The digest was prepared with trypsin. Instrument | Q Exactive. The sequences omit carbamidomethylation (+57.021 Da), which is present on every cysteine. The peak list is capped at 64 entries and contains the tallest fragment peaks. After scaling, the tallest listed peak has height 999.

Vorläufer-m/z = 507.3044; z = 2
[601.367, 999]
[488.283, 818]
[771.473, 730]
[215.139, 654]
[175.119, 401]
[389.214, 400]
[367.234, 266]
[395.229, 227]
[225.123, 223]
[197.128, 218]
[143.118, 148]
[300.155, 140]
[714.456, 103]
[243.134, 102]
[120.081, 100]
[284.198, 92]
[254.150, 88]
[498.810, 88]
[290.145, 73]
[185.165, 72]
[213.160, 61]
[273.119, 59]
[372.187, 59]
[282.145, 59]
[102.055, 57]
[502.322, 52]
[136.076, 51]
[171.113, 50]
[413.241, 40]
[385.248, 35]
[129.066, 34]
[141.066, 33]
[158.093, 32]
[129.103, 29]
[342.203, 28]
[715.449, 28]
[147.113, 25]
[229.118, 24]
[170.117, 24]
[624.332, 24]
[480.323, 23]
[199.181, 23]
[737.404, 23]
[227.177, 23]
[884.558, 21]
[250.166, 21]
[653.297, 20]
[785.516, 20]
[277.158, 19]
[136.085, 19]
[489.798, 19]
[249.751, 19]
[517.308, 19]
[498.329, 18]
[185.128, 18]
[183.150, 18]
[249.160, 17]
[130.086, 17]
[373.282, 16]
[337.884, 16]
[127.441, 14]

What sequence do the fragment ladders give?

The neutral mass of the precursor (m/z 507.3044, 2+) is 1012.594 Da.

y series, read from the C-terminus, starting from water plus a proton (19.018):
y1 175.119: +156.101 = R
y2 290.145: +115.026 = D
y3 389.214: +99.069 = V
y4 488.283: +99.069 = V
y5 601.367: +113.084 = L/I
y6 714.456: +113.089 = L/I
y7 771.473: +57.017 = G
y8 884.558: +113.085 = L/I
How far from the last y ion to MH+? 129.04 = E

b ladder, starting at 1.007 for a proton, read from the N-terminus:
b2 243.134: +242.127 = tentatively E + L/I, or K + N, order unknown
b3 300.155: +57.021 = G
b4 413.241: +113.086 = L/I

ELGLLVVDR matches; calculated mass 1012.592 Da. These steps cannot tell L from I.

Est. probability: 99%
Assignments: [(601.367, "y5"), (488.283, "y4"), (771.473, "y7"), (215.139, "a2"), (175.119, "y1"), (389.214, "y3"), (395.229, "b4-H2O"), (225.123, "b2-H2O"), (143.118, "internal LG-CO"), (300.155, "b3"), (714.456, "y6"), (243.134, "b2"), (284.198, "internal LGL"), (290.145, "y2"), (185.165, "internal LV-CO"), (213.160, "internal LV"), (273.119, "y2-NH3"), (372.187, "y3-NH3"), (282.145, "b3-H2O"), (102.055, "a1"), (171.113, "internal LG"), (413.241, "b4"), (385.248, "a4"), (158.093, "y1-NH3"), (199.181, "internal LL-CO"), (227.177, "internal LL"), (884.558, "y8")]